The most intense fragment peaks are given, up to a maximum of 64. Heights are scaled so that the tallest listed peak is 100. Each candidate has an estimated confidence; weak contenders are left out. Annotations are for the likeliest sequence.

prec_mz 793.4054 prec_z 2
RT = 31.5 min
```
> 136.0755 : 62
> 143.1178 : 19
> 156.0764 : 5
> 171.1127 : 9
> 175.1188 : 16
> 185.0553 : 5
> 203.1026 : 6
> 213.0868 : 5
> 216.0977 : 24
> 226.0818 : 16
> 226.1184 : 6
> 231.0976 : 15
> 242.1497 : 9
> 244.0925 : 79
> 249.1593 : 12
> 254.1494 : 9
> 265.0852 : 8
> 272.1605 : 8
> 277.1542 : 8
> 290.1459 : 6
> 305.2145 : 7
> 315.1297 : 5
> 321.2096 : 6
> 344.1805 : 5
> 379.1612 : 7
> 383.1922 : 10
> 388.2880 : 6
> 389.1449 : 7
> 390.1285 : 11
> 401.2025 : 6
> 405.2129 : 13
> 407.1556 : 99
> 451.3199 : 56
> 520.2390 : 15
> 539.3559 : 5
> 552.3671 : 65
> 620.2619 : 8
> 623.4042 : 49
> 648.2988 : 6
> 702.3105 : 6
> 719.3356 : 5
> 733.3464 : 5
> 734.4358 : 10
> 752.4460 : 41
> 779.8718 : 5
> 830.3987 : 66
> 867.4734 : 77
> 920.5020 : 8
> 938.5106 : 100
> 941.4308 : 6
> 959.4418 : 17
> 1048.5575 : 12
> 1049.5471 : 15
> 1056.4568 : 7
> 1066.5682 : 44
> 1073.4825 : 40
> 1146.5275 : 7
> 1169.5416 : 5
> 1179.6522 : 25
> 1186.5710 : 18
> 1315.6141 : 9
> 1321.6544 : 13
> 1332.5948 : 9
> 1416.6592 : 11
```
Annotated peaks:
y1	451.3199
y2	552.3671
y3	623.4042
y4	752.4460
y5	867.4734
y6	938.5106
y7	1066.5682
y8	1179.6522
b2	244.0925
b3	407.1556
b4	520.2390
b5	648.2988
b6	719.3356
y4-H2O	734.4358
y6-H2O	920.5020
y7-H2O	1048.5575
y7-NH3	1049.5471
b2-H2O	226.0818
b3-H2O	389.1449
b3-NH3	390.1285
b6-NH3	702.3105
a2	216.0977
a3	379.1612
int LQ	242.1497
int YL-CO	249.1593
int YL	277.1542
int QAD	315.1297
int YLQ	405.2129
immonium Y	136.0755
whole tag	305.2145
Matches:
  NEYLQADEATK[+304.2071] (confidence 0.99)
Mods: a TMTpro tag on K11
Bonds covered: 9 of 10
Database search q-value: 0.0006
From protein: E3 ubiquitin-protein ligase RNF14 (Rnf14, Q9JI90)
Protein positions: 363-373
Precursor neutral mass: 1584.796 Da
Order not fixed by the main ion series: N1-E2

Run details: Derived from Mus musculus. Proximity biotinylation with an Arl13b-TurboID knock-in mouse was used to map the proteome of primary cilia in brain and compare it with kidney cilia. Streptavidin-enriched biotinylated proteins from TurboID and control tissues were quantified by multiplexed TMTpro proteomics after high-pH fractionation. Recorded for this sample: extract: streptavidin-enriched biotinylated proteins; fraction: fraction 1. The digestion used trypsin. Spectra were acquired by HCD fragmentation.